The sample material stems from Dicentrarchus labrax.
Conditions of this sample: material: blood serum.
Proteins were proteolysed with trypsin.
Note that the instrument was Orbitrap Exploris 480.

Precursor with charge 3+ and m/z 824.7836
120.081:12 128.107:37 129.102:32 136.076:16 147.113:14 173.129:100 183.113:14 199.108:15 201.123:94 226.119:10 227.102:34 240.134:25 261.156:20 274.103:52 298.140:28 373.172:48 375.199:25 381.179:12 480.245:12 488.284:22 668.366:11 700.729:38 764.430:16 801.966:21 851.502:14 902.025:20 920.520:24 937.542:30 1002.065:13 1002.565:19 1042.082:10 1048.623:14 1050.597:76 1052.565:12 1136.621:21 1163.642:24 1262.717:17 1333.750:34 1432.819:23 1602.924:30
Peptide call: VTGDPEATVGLVAVDKGVYILNNK (almost certain)
PTMs: none
Theoretical neutral mass: 2471.3272 Da
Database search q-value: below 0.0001
Protein match: Complement C3 (LOC127354389, A0A8C4HN87)
Residues: 572-595
Measured neutral mass: 2471.329 Da
Stretches of unproven order: V1-T2, G3-D4, G10-L11, G17-V18, Y19-I20
Identified fragments: 129.10 = y1-H2O; 136.08 = imm. Y; 147.11 = y1; 173.13 = a2; 183.11 = b2-H2O; 199.11 = PE-CO internal; 201.12 = b2; 227.10 = PE internal; 240.13 = b3-H2O; 261.16 = y2; 274.10 = TGD internal; 298.14 = PEA internal; 373.17 = b4; 375.20 = y3; 488.28 = y4; 764.43 = y6; 801.97 = y15^2; 851.50 = y16^2; 902.03 = y17^2; 920.52 = y8; 937.54 = y18^2; 1002.07 = y19^2; 1002.57 = y19^2 isotope; 1042.08 = y20-NH3^2; 1048.62 = y9; 1050.60 = y20^2; 1136.62 = y22^2; 1163.64 = y10; 1262.72 = y11; 1333.75 = y12; 1432.82 = y13; 1602.92 = y15